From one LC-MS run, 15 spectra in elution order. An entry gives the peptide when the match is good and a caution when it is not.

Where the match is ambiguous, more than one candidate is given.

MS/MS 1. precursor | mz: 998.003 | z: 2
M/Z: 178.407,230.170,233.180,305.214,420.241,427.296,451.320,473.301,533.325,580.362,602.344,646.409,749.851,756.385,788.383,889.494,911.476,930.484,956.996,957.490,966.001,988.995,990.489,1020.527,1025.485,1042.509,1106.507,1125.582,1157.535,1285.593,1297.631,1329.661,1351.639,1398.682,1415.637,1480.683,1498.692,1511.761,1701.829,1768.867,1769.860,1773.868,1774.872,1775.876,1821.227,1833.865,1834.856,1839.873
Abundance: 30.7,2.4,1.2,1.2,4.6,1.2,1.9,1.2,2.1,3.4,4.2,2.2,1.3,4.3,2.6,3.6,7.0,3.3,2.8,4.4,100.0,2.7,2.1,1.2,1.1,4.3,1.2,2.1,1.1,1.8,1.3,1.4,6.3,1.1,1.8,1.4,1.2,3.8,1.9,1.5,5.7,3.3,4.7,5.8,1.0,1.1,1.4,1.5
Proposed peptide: [+304.2071]-DLIQDQNM[+15.9949]DEK[+304.2071] with a sodium ion in place of a proton (+21.982 Da); the site is not settled
Conf.: 40%
Runners-up: something unlisted (60%)
Precursor neutral mass: 1993.991 Da
Marked peaks: 451.32 [y1]; 580.36 [y2]; 1106.51 [y6]; 788.38 [y10^2]; 420.24 [b1]; 533.33 [b2]; 646.41 [b3]; 889.49 [b5]; 1415.64 [b9]; 1042.51 [y6-CH4SO]; 1157.54 [y7-CH4SO]; 1285.59 [y8-CH4SO]; 1398.68 [y9-CH4SO]; 1511.76 [y10-CH4SO]; 756.39 [y10-CH4SO^2]; 1351.64 [b9-CH4SO]; 1480.68 [b10-CH4SO]; 966.00 [precursor-CH4SO^2]; 989.00 [precursor-H2O^2]; 305.21 [cleaved tag]

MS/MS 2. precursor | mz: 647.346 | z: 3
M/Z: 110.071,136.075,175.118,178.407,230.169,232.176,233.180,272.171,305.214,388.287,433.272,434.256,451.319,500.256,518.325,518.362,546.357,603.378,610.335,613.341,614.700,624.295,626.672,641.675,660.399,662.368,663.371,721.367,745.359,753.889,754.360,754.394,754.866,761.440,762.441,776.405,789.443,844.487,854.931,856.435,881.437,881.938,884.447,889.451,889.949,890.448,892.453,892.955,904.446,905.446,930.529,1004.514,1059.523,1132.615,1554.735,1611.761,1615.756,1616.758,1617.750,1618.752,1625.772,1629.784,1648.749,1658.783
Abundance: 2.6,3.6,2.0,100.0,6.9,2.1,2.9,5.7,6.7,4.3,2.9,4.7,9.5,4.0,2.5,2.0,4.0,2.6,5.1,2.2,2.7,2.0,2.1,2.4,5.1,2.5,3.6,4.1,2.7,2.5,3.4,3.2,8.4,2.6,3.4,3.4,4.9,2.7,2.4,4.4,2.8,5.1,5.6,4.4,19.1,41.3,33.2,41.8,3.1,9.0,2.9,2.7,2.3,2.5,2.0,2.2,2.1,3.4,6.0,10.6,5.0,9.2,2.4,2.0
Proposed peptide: unknown
Precursor neutral mass: 1939.016 Da

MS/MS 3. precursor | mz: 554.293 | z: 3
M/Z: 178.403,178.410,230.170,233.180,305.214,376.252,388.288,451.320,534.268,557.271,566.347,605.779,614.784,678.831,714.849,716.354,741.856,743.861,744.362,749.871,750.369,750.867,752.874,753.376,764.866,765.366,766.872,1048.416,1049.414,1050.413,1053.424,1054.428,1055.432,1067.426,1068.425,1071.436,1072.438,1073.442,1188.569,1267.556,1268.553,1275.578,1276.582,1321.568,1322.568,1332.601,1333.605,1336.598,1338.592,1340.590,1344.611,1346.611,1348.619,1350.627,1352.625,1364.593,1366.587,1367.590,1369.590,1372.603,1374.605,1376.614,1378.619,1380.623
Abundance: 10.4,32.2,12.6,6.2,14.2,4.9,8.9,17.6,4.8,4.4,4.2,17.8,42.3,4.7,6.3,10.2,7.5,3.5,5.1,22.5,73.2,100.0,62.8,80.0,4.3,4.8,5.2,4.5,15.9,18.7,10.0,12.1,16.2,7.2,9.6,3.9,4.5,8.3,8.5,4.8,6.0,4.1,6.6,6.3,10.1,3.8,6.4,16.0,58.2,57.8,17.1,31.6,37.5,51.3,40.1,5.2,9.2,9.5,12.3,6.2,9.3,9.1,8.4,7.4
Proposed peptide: no reliable match
Precursor neutral mass: 1659.857 Da

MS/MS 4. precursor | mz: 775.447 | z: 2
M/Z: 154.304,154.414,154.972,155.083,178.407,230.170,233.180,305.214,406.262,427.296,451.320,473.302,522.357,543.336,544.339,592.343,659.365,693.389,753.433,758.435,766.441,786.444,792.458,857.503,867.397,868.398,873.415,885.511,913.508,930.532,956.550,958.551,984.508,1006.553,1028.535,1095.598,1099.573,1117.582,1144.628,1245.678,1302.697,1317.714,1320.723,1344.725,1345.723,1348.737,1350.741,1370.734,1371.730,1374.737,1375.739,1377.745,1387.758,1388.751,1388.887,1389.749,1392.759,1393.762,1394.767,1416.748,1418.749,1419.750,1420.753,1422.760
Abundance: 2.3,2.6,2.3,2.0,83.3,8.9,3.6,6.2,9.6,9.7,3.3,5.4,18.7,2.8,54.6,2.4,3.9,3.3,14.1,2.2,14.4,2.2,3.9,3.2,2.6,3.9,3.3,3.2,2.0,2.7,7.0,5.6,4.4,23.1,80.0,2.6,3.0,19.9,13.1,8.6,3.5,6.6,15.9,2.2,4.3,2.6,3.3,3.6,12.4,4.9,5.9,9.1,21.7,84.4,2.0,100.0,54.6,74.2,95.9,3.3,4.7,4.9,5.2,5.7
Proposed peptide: [+304.2071]-TWTVVDAK[+304.2071] and a sodium ion in place of a proton (+21.982 Da), position not fixed by the fragments
Conf.: 90%
Runners-up: none
Source protein: X-ray repair cross-complementing protein 5 (XRCC5, P13010); Precursor neutral mass: 1548.879 Da
Marked peaks: 451.32 [y1]; 522.36 [y2]; 659.37 [y3]; 758.44 [y4]; 857.50 [y5]; 958.55 [y6]; 1144.63 [y7]; 406.26 [b1]; 592.34 [b2]; 693.39 [b3]; 792.46 [b4]; 1028.54 [b6]; 1099.57 [b7]; 766.44 [precursor-H2O^2]; 305.21 [cleaved tag]

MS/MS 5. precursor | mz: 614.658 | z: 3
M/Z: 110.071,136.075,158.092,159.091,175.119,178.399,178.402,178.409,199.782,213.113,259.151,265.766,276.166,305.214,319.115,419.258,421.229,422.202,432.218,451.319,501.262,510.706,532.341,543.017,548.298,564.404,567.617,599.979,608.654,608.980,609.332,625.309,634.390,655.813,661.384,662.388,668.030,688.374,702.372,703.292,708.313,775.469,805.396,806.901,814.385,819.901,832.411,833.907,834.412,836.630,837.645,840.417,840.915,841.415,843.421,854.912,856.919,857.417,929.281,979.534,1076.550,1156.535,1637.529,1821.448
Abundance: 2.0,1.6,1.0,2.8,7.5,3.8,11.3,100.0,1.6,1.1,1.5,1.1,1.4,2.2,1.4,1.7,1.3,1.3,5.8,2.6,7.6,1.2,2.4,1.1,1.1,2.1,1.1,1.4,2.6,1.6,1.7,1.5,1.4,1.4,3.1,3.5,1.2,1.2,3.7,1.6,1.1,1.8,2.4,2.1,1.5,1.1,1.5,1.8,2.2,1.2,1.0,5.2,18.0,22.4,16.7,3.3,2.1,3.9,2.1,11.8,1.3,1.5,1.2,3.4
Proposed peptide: [+304.2071]-NLHGDGIALWYTR with a sodium ion in place of a proton (+21.982 Da) (unlocalised)
Conf.: 90%
Runners-up: none
Source protein: Vesicular integral-membrane protein VIP36 (LMAN2, Q12907); Precursor neutral mass: 1840.952 Da
Marked peaks: 175.12 [y1]; 276.17 [y2]; 625.31 [y4]; 979.53 [y8]; 655.81 [y11^2]; 419.26 [b1]; 532.34 [b2]; 432.22 [b5^2]; 609.33 [b9^2]; 702.37 [b10^2]; 158.09 [y1-NH3]; 422.20 [y3-NH3]; 1156.54 [y10-NH3]; 608.65 [precursor-H2O^3]; 608.98 [precursor-NH3^3]; 110.07 [imm. H]; 136.08 [imm. Y]; 159.09 [imm. W]; 305.21 [cleaved tag]

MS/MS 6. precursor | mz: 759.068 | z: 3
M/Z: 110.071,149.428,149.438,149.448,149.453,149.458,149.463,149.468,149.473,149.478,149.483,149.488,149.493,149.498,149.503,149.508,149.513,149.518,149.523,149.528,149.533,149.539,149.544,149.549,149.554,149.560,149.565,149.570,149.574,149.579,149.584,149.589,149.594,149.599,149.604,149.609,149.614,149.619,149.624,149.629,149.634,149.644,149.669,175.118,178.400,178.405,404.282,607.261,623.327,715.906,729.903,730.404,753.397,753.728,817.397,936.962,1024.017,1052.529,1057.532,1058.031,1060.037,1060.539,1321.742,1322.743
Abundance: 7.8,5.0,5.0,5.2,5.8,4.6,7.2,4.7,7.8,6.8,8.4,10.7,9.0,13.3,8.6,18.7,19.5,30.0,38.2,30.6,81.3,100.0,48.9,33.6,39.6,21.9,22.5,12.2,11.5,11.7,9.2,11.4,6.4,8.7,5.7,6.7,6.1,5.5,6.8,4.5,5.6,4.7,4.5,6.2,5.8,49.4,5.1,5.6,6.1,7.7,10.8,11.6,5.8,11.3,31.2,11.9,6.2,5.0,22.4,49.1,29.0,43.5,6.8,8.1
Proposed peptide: no peptide assigned
Precursor neutral mass: 2274.182 Da

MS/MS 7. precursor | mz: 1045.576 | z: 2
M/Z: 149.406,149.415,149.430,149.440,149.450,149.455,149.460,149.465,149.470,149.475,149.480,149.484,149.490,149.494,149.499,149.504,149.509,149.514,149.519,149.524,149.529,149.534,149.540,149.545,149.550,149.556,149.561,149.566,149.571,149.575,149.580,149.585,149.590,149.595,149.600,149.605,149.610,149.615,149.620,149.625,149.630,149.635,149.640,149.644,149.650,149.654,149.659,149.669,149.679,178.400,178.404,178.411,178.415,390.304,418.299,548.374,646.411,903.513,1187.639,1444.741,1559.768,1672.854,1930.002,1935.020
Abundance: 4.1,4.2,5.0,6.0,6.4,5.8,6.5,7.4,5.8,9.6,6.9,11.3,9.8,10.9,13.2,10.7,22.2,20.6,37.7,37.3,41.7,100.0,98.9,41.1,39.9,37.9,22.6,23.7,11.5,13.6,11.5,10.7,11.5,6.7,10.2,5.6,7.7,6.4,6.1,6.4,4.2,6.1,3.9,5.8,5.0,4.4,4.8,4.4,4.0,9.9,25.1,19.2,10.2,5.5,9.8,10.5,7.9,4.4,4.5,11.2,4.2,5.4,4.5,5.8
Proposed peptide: [+304.2071]-IIDQEVQTLSGGELQR
Conf.: 55%
Runners-up: something unlisted (45%)
Precursor neutral mass: 2089.137 Da
Marked peaks: 1187.64 [y11]; 1444.74 [y13]; 1559.77 [y14]; 1672.85 [y15]; 418.30 [b1]; 646.41 [b3]; 903.51 [b5]; 390.30 [a1]

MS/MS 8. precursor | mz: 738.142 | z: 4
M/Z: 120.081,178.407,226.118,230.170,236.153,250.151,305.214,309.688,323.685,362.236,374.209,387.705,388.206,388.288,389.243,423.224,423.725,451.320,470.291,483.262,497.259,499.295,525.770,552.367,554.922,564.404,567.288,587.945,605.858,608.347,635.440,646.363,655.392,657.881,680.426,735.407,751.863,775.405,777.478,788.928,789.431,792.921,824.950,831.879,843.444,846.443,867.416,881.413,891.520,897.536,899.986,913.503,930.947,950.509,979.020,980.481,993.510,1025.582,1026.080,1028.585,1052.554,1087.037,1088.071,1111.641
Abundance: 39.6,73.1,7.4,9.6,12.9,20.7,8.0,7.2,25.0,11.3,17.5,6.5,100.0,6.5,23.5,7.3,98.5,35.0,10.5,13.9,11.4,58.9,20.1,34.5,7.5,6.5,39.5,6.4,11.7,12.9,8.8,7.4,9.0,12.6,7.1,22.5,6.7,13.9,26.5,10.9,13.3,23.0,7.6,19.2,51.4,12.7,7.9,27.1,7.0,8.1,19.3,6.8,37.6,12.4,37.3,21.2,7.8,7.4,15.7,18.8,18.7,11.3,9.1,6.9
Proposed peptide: [+304.2071]-GHFEAFGTLTDC[+57.0215]VVVVNPQTK[+304.2071] with a sodium ion in place of a proton (+21.982 Da) (unlocalised)
Conf.: 90%
Runners-up: none
Source protein: Heterogeneous nuclear ribonucleoprotein A0 (HNRNPA0, Q13151); Precursor neutral mass: 2948.539 Da
Marked peaks: 451.32 [y1]; 552.37 [y2]; 680.43 [y3]; 777.48 [y4]; 389.24 [y4^2]; 891.52 [y5]; 792.92 [y11^2]; 843.44 [y12^2]; 899.99 [y13^2]; 950.51 [y14^2]; 979.02 [y15^2]; 1052.55 [y16^2]; 1088.07 [y17^2]; 362.24 [b1]; 499.30 [b2]; 250.15 [b2^2]; 646.36 [b3]; 323.69 [b3^2]; 775.41 [b4]; 388.21 [b4^2]; 846.44 [b5]; 423.73 [b5^2]; 993.51 [b6]; 497.26 [b6^2]; 525.77 [b7^2]; 751.86 [b11^2]; 831.88 [b12^2]; 881.41 [b13^2]; 930.95 [b14^2]; 980.48 [b15^2]; 1087.04 [b17^2]; 567.29 [b8-H2O^2]; 226.12 [internal PQ]; 120.08 [imm. F]; 305.21 [cleaved tag]

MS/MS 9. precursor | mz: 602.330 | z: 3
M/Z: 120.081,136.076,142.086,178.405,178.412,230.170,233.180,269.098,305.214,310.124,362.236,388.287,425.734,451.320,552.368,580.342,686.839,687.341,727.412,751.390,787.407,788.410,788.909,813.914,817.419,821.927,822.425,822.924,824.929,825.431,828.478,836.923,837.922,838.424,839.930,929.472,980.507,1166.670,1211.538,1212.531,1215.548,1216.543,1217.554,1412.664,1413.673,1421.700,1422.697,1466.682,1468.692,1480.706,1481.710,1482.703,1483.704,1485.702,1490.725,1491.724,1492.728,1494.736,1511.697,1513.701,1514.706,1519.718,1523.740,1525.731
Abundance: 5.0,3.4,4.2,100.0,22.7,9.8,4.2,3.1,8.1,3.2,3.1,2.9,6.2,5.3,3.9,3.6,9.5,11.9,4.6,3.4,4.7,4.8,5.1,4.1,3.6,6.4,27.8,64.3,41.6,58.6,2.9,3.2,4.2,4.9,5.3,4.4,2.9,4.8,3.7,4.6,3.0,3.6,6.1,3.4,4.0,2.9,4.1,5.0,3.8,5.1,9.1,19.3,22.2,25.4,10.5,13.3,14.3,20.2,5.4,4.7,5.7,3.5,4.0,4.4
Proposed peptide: [+304.2071]-GFAFVEFETK[+304.2071] + a sodium ion in place of a proton (+21.982 Da) (site open)
Conf.: 40%
Runners-up: something unlisted (60%)
Precursor neutral mass: 1803.968 Da
Marked peaks: 451.32 [y1]; 552.37 [y2]; 828.48 [y4]; 362.24 [b1]; 580.34 [b3]; 727.41 [b4]; 120.08 [imm. F]; 305.21 [cleaved tag]

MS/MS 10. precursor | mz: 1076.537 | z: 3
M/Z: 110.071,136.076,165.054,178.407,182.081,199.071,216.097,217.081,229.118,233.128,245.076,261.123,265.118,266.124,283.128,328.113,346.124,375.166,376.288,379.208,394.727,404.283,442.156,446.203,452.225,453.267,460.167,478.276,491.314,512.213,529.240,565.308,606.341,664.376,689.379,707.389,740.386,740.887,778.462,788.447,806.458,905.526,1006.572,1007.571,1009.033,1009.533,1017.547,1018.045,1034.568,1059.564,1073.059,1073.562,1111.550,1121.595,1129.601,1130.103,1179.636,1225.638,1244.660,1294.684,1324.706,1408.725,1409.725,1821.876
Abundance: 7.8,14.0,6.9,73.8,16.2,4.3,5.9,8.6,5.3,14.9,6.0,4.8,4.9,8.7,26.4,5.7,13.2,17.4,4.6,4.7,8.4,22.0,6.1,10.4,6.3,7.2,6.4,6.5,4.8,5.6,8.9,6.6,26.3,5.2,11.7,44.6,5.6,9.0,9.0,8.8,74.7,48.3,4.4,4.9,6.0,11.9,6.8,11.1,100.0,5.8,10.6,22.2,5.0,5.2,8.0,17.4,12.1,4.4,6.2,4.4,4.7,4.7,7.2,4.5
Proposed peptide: [+304.2071]-VSDTVVEPYNATLSVHQLVENTDETY
Conf.: 99%
Runners-up: none
Modifications: a TMTpro tag on the N-terminus; Calculated monoisotopic mass: 3226.5842 Da; Intensity explained: 76%; Precursor neutral mass: 3226.589 Da
Marked peaks: 182.08 [y1]; 283.13 [y2]; 404.28 [b1]; 491.31 [b2]; 606.34 [b3]; 707.39 [b4]; 806.46 [b5]; 905.53 [b6]; 1034.57 [b7]; 1294.68 [b9]; 1408.73 [b10]; 1009.03 [b16^2]; 1073.06 [b17^2]; 1129.60 [b18^2]; 265.12 [y2-H2O]; 689.38 [b4-H2O]; 788.45 [b5-H2O]; 376.29 [a1]; 778.46 [a5]; 1006.57 [a7]; 199.07 [internal DT-H2O]; 216.10 [internal NT]; 217.08 [internal DT]; 229.12 [internal VE]; 233.13 [internal PY-CO]; 245.08 [internal DE]; 261.12 [internal PY]; 266.12 [internal HQ]; 328.11 [internal TDE-H2O]; 346.12 [internal TDE]; 375.17 [internal PYN]; 379.21 [internal HQL]; 446.20 [internal PYNA]; 452.23 [internal SVHQ]; 460.17 [internal ENTD]; 478.28 [internal VHQL]; 110.07 [imm. H]; 136.08 [imm. Y]; 1007.57 [a7 iso1]; 1009.53 [b16^2 iso1]; 1073.56 [b17^2 iso1]; 1130.10 [b18^2 iso1]; 1409.73 [b10 iso1]

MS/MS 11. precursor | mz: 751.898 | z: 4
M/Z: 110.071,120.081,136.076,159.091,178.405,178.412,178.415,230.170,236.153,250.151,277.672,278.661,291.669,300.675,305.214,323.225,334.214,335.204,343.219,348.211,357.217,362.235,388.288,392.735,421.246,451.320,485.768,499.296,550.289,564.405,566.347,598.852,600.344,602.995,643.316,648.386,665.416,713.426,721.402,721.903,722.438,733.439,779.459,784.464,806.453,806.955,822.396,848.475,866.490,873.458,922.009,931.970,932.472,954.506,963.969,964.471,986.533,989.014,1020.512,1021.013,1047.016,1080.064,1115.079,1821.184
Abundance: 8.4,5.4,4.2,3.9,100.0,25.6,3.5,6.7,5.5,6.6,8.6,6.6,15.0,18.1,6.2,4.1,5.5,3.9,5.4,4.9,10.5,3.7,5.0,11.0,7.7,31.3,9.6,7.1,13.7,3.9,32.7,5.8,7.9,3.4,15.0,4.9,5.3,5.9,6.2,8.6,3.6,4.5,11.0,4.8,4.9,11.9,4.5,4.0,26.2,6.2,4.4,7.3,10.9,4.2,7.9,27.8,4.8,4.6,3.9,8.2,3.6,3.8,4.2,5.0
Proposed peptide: unassigned
Precursor neutral mass: 3003.563 Da

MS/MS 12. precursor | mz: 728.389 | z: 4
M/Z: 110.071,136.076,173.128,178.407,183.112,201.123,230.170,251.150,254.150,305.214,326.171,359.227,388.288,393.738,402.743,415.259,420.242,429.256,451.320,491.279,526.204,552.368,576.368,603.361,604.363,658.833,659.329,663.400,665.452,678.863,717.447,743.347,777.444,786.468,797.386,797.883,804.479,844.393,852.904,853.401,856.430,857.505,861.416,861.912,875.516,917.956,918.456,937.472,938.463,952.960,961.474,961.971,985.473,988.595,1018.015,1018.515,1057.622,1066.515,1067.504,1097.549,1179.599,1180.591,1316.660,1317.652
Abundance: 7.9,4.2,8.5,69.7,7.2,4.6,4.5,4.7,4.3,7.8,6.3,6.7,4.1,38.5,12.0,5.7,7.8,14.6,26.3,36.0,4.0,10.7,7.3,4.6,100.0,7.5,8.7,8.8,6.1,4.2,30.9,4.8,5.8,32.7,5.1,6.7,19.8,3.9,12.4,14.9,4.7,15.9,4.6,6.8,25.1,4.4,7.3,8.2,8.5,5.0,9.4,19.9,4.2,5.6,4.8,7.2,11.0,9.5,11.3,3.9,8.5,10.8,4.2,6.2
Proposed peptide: [+304.2071]-DALLSALSIQNYHLEC[+57.0215]N[-17.0265]ETK[+304.2071]
Conf.: 40%
Runners-up: something unlisted (60%)
Precursor neutral mass: 2909.527 Da
Marked peaks: 451.32 [y1]; 552.37 [y2]; 938.46 [y5]; 1067.50 [y6]; 1180.59 [y7]; 1317.65 [y8]; 659.33 [y8^2]; 797.88 [y10^2]; 861.91 [y11^2]; 918.46 [y12^2]; 961.97 [y13^2]; 1018.52 [y14^2]; 1097.55 [y16^2]; 420.24 [b1]; 491.28 [b2]; 604.36 [b3]; 717.45 [b4]; 804.48 [b5]; 875.52 [b6]; 988.60 [b7]; 663.40 [y3-H2O]; 852.90 [y11-H2O^2]; 853.40 [y11-NH3^2]; 952.96 [y13-H2O^2]; 786.47 [b5-H2O]; 857.51 [b6-H2O]; 1057.62 [b8-H2O]; 576.37 [a3]; 173.13 [internal LS-CO]; 183.11 [internal LS-H2O]; 201.12 [internal LS]; 251.15 [internal HL]; 110.07 [imm. H]; 136.08 [imm. Y]; 305.21 [cleaved tag]

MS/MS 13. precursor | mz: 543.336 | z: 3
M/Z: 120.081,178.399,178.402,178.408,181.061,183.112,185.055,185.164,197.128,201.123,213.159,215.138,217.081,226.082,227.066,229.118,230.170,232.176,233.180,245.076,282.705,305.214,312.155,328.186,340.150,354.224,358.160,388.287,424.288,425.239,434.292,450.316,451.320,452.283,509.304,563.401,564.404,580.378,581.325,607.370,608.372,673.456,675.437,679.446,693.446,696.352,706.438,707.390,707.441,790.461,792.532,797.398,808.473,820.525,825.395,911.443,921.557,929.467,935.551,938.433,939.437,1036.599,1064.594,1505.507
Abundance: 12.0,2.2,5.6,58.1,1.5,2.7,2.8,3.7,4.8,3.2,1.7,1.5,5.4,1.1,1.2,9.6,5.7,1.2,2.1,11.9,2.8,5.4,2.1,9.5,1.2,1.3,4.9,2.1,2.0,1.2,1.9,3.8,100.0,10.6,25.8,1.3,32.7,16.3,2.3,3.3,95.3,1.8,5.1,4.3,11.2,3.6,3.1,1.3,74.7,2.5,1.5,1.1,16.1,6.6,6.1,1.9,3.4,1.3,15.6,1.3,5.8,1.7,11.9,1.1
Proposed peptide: [+304.2071]-FGVVLDEIK[+304.2071]
Conf.: 99%
Runners-up: none
Modifications: a TMTpro tag on the N-terminus and a TMTpro tag on K9; Calculated monoisotopic mass: 1626.9842 Da; Intensity explained: 79%; Source protein: Coatomer subunit epsilon (COPE, O14579); Precursor neutral mass: 1626.986 Da
Marked peaks: 451.32 [y1]; 564.40 [y2]; 282.71 [y2^2]; 693.45 [y3]; 808.47 [y4]; 921.56 [y5]; 452.28 [b1]; 509.30 [b2]; 608.37 [b3]; 707.44 [b4]; 820.53 [b5]; 935.55 [b6]; 1064.59 [b7]; 434.29 [y1-NH3]; 675.44 [y3-H2O]; 790.46 [y4-H2O]; 424.29 [a1]; 580.38 [a3]; 679.45 [a4]; 792.53 [a5]; 1036.60 [a7]; 185.16 [internal VL-CO]; 201.12 [internal LD-CO]; 213.16 [internal VL]; 217.08 [internal DE-CO]; 227.07 [internal DE-H2O]; 229.12 [internal LD]; 245.08 [internal DE]; 328.19 [internal VLD]; 340.15 [internal LDE-H2O]; 358.16 [internal LDE]; 120.08 [imm. F]; 305.21 [cleaved tag]

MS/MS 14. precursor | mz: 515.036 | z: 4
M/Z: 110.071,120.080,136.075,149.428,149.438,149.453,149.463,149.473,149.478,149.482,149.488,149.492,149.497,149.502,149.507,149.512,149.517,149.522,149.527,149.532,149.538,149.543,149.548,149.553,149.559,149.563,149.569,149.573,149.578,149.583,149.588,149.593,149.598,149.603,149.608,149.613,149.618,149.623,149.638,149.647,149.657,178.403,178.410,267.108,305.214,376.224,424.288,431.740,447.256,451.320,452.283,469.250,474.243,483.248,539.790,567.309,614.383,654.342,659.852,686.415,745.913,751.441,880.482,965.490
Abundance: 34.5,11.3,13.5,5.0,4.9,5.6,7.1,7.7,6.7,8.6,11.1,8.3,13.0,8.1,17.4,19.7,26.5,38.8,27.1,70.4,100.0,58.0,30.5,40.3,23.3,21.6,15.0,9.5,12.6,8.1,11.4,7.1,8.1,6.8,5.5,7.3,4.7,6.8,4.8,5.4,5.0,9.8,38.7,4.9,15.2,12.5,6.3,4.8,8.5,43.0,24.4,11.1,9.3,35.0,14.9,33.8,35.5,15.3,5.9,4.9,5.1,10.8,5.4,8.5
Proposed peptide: [+304.2071]-FDSLT[-18.0106]DLVEHYK[+304.2071]
Conf.: 55%
Runners-up: [+304.2071]-FDSLTD[-18.0106]LVEHYK[+304.2071] (30%); something unlisted (15%)
The fragments leave the site open.
Source protein: Tyrosine-protein phosphatase non-receptor type 11 (PTPN11, Q06124); Precursor neutral mass: 2056.115 Da
Marked peaks (best match): 451.32 [y1]; 614.38 [y2]; 751.44 [y3]; 376.22 [y3^2]; 880.48 [y4]; 745.91 [y10^2]; 452.28 [b1]; 567.31 [b2]; 654.34 [b3]; 965.49 [b6]; 431.74 [y4-H2O^2]; 424.29 [a1]; 110.07 [imm. H]; 120.08 [imm. F]; 136.08 [imm. Y]; 305.21 [cleaved tag]

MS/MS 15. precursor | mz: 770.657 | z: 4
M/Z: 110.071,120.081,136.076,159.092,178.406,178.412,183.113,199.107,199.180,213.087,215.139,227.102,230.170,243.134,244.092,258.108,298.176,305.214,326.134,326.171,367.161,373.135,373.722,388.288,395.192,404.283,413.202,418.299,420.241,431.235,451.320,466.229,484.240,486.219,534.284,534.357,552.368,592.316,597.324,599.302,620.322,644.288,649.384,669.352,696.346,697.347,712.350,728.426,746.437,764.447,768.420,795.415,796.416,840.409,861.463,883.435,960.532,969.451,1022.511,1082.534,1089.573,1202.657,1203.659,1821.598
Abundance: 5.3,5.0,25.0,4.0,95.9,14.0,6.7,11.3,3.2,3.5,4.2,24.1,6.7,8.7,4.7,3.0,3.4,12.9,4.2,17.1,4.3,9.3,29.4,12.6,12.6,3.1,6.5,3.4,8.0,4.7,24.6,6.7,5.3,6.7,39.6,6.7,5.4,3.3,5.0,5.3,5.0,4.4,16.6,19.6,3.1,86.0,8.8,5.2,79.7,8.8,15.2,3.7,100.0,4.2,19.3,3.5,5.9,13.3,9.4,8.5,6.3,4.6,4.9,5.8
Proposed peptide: no confident match
Precursor neutral mass: 3078.599 Da

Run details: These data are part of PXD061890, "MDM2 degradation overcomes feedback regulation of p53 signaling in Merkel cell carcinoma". The sample derives from Homo sapiens. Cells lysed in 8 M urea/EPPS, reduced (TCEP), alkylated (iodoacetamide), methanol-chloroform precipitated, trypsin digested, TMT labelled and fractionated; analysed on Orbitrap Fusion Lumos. Proteolysis was carried out with trypsin. Instrument: Orbitrap Fusion Lumos, HCD.